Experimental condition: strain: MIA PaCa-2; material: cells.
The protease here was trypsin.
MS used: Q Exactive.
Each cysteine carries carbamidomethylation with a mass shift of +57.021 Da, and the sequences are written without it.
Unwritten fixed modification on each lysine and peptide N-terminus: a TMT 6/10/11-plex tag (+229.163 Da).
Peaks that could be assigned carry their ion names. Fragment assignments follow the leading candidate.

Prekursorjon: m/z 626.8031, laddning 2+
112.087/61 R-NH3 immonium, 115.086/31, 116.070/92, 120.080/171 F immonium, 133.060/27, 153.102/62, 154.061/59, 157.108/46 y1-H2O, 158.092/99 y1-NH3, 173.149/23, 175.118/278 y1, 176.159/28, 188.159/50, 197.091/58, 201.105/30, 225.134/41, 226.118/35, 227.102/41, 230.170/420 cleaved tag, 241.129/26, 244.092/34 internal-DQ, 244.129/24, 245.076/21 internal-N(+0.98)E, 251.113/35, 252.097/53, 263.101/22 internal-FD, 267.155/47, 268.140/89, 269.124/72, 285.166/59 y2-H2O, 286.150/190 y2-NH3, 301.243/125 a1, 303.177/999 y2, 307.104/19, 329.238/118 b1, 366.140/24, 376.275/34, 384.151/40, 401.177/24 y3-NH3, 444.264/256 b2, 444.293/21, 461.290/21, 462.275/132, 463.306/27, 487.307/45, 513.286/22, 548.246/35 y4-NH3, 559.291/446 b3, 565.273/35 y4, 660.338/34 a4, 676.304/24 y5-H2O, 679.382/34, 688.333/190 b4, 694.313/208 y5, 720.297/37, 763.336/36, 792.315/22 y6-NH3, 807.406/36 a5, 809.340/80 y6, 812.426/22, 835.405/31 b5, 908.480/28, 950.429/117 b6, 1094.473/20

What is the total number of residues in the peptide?
A total of 8 residues.

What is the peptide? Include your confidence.
VDN(+0.98)EFDQR 99%